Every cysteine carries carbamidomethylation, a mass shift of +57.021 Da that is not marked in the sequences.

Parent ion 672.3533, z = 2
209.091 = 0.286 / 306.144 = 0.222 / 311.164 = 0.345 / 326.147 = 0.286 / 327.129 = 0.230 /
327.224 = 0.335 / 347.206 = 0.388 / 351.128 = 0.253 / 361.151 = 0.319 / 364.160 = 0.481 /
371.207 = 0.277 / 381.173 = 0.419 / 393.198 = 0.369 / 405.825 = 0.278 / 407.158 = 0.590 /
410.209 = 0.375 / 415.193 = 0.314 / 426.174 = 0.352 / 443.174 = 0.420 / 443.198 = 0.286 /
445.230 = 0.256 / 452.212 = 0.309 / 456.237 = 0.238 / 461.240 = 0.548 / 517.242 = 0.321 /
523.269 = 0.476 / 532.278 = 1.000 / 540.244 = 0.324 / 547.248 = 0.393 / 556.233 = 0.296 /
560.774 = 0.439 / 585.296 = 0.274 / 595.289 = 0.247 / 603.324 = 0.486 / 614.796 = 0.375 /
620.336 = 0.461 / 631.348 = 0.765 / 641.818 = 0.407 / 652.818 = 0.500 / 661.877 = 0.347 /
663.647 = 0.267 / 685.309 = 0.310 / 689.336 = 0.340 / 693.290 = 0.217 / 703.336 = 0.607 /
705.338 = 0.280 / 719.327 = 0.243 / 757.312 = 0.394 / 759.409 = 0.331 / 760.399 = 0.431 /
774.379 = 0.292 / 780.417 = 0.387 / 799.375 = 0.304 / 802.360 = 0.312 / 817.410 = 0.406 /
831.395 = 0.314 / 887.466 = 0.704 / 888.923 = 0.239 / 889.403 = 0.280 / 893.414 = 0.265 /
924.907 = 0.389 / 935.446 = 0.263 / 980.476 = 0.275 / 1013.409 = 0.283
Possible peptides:
* IANSAQQVANTAR (0.99)
Modified residues: none
Formula: C54H94N20O20
Error: -2.4 ppm
Share of listed intensity explained: 23%
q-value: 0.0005
Neutral mass: 1342.692 Da
Fragment ions: 347.206 is y3, 461.240 is y4, 532.278 is y5, 631.348 is y6, 759.409 is y7, 887.466 is y8, 523.269 is y10^2, 585.296 is b6, 371.207 is y7-H2O^2, 980.476 is b10-NH3, 415.193 is int SAQQ

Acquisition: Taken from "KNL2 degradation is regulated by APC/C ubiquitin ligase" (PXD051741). The sample was sourced from Arabidopsis thaliana. Conditions of this sample: extract: IgG bead affinity purification, in-gel tryptic digest. Cleaved with trypsin. Note that the instrument was maXis.